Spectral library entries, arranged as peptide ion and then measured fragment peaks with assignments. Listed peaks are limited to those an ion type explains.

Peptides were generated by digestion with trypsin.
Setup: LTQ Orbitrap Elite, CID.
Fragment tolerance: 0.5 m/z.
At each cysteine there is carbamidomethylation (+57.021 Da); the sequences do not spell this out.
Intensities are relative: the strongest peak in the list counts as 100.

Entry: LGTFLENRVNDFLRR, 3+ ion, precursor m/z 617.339
296.25 (100) y4++
527.13 (18) y12+++
560.82 (75) y13+++
579.90 (42) y14+++
586.63 (26) y9-H2O++ or y9-NH3++
591.34 (22) y4+
595.49 (43) y9++
660.06 (45) y10++
716.62 (52) y11++
790.10 (58) y12++
831.75 (21) y13-H2O++ or y13-NH3++
838.66 (58) b14++
840.68 (34) y13++
869.16 (57) y14++
1259.66 (25) b11+
1260.64 (17) b11+ 13C
Estimated confidence: 99%

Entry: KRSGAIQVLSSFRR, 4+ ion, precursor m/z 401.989
307.28 (14) b6++
371.36 (8) b7++
383.42 (38) y6++
432.95 (97) y7++
483.33 (21) b5-NH3+
484.32 (7) b5-NH3+ 13C
497.01 (100) y8++
500.29 (4) b5+
553.57 (3) y9++
596.41 (9) b6-NH3+
597.42 (3) b6-NH3+ 13C
Estimated confidence: 99%